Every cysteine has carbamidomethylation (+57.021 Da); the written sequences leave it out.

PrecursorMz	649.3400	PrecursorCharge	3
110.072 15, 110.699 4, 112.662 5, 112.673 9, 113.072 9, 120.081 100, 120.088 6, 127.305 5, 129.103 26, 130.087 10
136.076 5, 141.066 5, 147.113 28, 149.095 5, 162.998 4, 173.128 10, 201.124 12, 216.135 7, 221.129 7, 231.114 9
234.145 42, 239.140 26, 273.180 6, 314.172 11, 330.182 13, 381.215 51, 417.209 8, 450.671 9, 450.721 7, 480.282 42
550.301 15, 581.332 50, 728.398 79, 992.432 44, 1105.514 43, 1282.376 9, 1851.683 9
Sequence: [Acetyl]-TLGVHPDDDLLFTVFSK (probable)
Modifications: acetylation on the N-terminus; Calculated mass: 1944.9833 Da; Backbone bonds with an ion: 10 of 16; Protein match: Plexin-A4 (PLXNA4, Q9HCM2); Position in protein: 325-341; Precursor neutral mass: 1944.998 Da; Residues whose order the peaks leave open: T1-G3, V4-H5, P6-D9
Ions assigned:
- 110.072: H immonium
- 120.081: F immonium
- 129.103: y1-H2O
- 130.087: y1-NH3
- 147.113: y1
- 173.128: internal TV-CO
- 201.124: internal TV
- 216.135: y2-H2O
- 234.145: y2
- 239.140: b2-H2O
- 314.172: b3
- 381.215: y3
- 480.282: y4
- 550.301: b5
- 581.332: y5
- 728.398: y6
- 992.432: b9
- 1105.514: b10

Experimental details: Derived from Homo sapiens. The peptides result from digestion with trypsin. The fragments were produced by HCD.